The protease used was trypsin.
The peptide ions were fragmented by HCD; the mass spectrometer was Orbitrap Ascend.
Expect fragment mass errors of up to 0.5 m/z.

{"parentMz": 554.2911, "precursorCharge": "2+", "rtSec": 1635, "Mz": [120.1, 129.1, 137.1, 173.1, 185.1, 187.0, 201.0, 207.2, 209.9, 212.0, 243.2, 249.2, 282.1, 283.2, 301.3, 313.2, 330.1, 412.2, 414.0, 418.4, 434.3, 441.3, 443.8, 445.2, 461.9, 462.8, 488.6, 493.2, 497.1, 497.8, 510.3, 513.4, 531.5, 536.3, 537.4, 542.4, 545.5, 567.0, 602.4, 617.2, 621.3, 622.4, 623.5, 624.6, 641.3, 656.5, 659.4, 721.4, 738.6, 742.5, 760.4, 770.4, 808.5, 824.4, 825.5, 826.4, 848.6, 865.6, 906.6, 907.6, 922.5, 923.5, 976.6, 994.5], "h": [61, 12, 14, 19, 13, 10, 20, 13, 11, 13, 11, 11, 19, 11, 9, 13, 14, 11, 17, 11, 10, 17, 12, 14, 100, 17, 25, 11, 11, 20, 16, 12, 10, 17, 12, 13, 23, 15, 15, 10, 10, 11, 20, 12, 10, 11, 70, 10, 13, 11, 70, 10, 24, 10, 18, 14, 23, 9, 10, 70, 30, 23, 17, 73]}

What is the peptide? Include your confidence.
ISFTGSTTTGK(+8) (99%)

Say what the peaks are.
ion	m/z
immonium F	120.1
y1-H2O	137.1
a2	173.1
b2	201.0
y2	212.0
y3	313.2
b3-H2O or y7 2+	330.1
y10 2+	497.8
precursor-H2O 2+	545.5
y6	602.4
y7	659.4
y8	760.4
y9	907.6
y10-H2O	976.6
y10	994.5